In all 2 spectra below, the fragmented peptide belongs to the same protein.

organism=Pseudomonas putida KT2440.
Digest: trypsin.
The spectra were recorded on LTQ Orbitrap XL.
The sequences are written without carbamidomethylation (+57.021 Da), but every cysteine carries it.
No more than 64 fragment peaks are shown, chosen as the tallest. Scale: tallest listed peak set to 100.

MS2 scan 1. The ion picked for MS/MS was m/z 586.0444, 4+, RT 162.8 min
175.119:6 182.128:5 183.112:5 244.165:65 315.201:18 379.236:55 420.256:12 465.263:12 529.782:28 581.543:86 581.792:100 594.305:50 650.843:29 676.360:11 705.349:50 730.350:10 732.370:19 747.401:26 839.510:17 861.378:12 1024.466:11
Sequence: QVTDRFMYLEEGDIAEIRR (prob. 90%)
Labelled peaks:
mz,ion
175.119,y1+
379.236,y6++
465.263,y8++
529.782,y9++
581.543,precursor-H2O++++
581.792,precursor-NH3++++
594.305,y10++
650.843,y11++
705.349,y17+++
730.350,b6-NH3+
732.370,y12++
861.378,b7-NH3+
1024.466,b8-NH3+

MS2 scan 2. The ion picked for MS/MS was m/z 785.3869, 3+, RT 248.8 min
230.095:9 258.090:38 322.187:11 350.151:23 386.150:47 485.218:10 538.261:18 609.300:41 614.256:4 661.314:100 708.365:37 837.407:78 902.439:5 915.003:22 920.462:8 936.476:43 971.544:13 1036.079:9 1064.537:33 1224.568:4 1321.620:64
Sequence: YWLESLAGIPCQVEVASEFR (prob. 99%)
Labelled peaks:
mz,ion
230.095,internal-PC-CO
258.090,internal-PC
322.187,y2+
350.151,b2+
386.150,internal-PCQ
485.218,internal-PCQV
538.261,y4+
609.300,y5+
614.256,internal-PCQVE
661.314,y11++
708.365,y6+
837.407,y7+
902.439,b8-H2O+
936.476,y8+
1064.537,y9+
1224.568,y10+
1321.620,y11+

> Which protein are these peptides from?
Glutamine--fructose-6-phosphate aminotransferase [isomerizing] (glmS, Q88BX8).

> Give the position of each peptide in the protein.
QVTDRFMYLEEGDIAEIRR (200-218), YWLESLAGIPCQVEVASEFR (314-333).

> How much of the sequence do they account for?
The sequence coverage is 39 of 611 residues, equal to 6%.